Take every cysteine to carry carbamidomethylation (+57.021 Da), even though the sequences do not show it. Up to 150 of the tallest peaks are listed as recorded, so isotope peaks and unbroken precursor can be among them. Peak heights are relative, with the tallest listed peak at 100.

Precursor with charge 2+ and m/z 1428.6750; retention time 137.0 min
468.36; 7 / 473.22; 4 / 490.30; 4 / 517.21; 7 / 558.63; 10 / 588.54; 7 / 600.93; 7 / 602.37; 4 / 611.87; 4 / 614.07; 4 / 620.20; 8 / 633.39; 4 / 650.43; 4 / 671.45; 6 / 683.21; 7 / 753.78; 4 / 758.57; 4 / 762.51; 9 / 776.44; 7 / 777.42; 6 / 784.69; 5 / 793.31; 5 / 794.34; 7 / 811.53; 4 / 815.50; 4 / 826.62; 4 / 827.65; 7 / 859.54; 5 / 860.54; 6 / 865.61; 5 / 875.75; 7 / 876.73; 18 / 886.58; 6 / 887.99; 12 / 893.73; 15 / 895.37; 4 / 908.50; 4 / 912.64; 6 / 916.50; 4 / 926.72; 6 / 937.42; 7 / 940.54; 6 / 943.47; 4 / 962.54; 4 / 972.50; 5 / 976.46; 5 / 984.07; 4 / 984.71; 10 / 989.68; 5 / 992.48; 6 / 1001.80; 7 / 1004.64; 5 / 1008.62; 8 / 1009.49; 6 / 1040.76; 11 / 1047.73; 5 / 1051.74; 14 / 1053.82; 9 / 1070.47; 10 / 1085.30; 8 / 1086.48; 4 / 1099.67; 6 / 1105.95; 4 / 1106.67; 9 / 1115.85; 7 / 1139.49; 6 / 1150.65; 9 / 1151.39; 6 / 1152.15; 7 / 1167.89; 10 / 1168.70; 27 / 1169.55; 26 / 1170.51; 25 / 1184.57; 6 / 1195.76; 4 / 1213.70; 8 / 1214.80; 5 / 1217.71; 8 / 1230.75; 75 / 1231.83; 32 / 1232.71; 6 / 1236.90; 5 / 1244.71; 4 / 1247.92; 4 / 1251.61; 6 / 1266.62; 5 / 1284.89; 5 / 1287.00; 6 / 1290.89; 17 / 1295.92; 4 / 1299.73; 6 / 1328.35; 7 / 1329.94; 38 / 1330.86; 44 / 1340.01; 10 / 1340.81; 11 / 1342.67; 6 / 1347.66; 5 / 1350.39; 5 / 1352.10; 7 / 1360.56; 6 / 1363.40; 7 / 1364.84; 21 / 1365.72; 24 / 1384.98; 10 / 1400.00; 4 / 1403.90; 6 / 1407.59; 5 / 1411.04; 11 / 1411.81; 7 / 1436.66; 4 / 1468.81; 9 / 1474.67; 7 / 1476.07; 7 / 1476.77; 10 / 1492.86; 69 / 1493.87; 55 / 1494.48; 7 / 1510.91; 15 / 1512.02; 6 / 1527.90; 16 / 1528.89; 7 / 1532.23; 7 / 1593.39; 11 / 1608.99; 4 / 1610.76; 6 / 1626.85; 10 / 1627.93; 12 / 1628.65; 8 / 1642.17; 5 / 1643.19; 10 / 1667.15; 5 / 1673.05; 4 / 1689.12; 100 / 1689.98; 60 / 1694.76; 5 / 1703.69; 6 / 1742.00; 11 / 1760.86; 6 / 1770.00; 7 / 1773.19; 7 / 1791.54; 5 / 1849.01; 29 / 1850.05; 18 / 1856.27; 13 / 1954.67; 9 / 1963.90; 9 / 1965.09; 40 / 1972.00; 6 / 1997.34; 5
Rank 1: EIFEQFVDCPVYVDNDANIAALGEK (prob. 0.99)
PTMs: only the fixed ones; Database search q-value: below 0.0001
Marked peaks: 588.54 [y6], 865.61 [a7], 875.75 [b7-H2O], 876.73 [b7-NH3], 886.58 [y9], 893.73 [b7], 984.71 [y10-NH3], 1001.80 [y10], 1008.62 [b8], 1009.49 [b8 13C], 1115.85 [y11], 1150.65 [b9-H2O], 1168.70 [b9], 1230.75 [y12], 1231.83 [y12 13C], 1329.94 [y13], 1347.66 [b11-NH3], 1364.84 [b11], 1492.86 [y14], 1493.87 [y14 13C], 1510.91 [b12-NH3], 1512.02 [b12-NH3 13C], 1527.90 [b12], 1528.89 [b12 13C], 1608.99 [b13-H2O], 1626.85 [b13], 1627.93 [b13 13C], 1689.12 [y16], 1689.98 [y16 13C], 1742.00 [b14], 1849.01 [y17], 1850.05 [y17 13C], 1856.27 [b15], 1963.90 [y18]

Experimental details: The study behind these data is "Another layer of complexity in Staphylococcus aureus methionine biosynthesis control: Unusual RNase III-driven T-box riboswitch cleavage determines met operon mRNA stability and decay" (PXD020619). Source species: Staphylococcus aureus subsp. aureus str. Newman. Proteins were digested with trypsin. Fragmentation | CID. Low-resolution MS/MS; allow 0.5 m/z on fragment masses.